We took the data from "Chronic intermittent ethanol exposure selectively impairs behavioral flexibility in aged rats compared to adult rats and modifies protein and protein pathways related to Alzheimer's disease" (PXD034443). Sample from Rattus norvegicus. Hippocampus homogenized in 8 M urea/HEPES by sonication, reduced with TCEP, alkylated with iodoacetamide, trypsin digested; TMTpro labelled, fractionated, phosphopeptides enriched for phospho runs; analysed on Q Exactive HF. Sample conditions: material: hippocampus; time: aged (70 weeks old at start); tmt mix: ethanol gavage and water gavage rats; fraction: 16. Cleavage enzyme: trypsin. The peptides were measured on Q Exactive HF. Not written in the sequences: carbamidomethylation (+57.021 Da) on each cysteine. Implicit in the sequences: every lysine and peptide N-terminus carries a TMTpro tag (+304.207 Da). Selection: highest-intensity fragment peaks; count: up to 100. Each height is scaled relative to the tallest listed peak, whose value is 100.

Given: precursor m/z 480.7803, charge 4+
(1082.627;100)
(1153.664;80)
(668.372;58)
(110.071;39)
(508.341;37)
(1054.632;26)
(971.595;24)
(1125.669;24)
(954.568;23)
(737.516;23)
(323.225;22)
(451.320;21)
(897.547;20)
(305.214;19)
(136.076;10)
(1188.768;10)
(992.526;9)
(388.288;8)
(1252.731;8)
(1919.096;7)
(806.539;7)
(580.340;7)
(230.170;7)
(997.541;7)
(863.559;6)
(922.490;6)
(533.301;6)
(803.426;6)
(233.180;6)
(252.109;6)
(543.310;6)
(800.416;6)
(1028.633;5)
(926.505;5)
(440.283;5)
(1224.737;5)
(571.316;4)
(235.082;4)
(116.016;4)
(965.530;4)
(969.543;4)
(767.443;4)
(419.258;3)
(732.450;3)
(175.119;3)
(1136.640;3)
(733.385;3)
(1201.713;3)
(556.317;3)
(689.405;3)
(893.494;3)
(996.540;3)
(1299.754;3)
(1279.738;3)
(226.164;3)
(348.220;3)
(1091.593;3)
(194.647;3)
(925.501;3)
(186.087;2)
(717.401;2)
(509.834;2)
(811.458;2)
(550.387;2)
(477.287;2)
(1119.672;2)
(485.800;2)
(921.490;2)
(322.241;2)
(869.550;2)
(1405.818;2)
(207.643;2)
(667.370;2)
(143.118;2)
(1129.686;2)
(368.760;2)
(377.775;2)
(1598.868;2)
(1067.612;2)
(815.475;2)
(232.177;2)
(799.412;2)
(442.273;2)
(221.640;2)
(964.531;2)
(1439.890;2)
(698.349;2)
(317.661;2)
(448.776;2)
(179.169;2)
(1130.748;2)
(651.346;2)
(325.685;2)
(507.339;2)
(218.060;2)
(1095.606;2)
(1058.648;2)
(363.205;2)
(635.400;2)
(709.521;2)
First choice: KCGQAVCGK (0.99)
PTMs: only the fixed ones
Formula: C63[13C]21H145N17[15N]6O22S2
Precursor error: +1.0 ppm
Explained intensity: 57%
Bond coverage: 8 of 8
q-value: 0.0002
From protein: WD repeat and FYVE domain-containing protein 1 (Wdfy1, A0A0G2K3L8)
Protein positions: 316-324
Measured neutral mass: 1919.092 Da
What each peak is: 1082.627 is b4; 1153.664 is b5; 668.372 is y3; 508.341 is y2; 1054.632 is a4; 1125.669 is a5; 954.568 is b3; 737.516 is b1; 451.320 is y1; 897.547 is b2; 305.214 is whole tag; 1252.731 is b6; 533.301 is b4-NH3²⁺; 1224.737 is a6; 767.443 is y4; 1136.640 is b5-NH3; 226.164 is y1²⁺; 186.087 is internal-GQ; 869.550 is a2; 651.346 is y3-NH3; 218.060 is internal-CG; 709.521 is a1